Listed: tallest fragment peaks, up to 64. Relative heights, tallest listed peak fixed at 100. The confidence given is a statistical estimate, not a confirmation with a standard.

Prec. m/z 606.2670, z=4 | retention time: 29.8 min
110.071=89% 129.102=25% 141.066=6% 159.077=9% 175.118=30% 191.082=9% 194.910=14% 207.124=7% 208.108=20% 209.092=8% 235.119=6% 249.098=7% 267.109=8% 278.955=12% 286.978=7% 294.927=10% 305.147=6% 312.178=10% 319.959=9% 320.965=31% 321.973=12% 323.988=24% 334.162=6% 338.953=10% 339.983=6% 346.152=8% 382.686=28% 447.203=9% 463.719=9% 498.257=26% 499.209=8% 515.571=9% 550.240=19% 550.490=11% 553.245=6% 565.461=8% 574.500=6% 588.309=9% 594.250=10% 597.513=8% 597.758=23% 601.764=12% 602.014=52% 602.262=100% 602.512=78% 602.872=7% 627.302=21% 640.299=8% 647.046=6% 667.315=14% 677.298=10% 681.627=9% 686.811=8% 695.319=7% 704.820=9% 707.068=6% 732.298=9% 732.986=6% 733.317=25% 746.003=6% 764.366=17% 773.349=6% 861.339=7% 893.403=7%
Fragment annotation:
mz,ion
175.118,y1 +R
312.178,y2 +H
498.257,y3 +W
627.302,y4 +E
764.366,y5 +H
382.686,y5^2
893.403,y6 +E
447.203,y6^2
515.571,y11^3
732.986,y16^3
305.147,y4-18^2
695.319,y10-18^2
208.108,b2-18
209.092,b2-17
346.152,b3-17
602.262,b5-18
732.298,b6-17
861.339,b7-17
499.209,b8-18^2
601.764,parent-18^4
602.014,parent-17^4
207.124,int(PH-28)
235.119,int(PH)
249.098,int(EH-18)
267.109,int(EH)
110.071,imm H
Putative peptide: QPHQEEEHEQKEEHEWHR
Confidence: high, 90%
Matched intensity: 51%
Measured neutral mass: 2421.039 Da
Order taken from the database: Q1-P2, H3-E7, H8-E12

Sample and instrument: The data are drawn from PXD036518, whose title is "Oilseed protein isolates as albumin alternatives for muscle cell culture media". The sample: organism: Glycine max; material: soybean protein isolate; extract: alkaline extraction, acid precipitation, soluble at pH 7.2, ultrafiltration 3 kDa. Protease used: trypsin. Instrument: Orbitrap Exploris 480, HCD.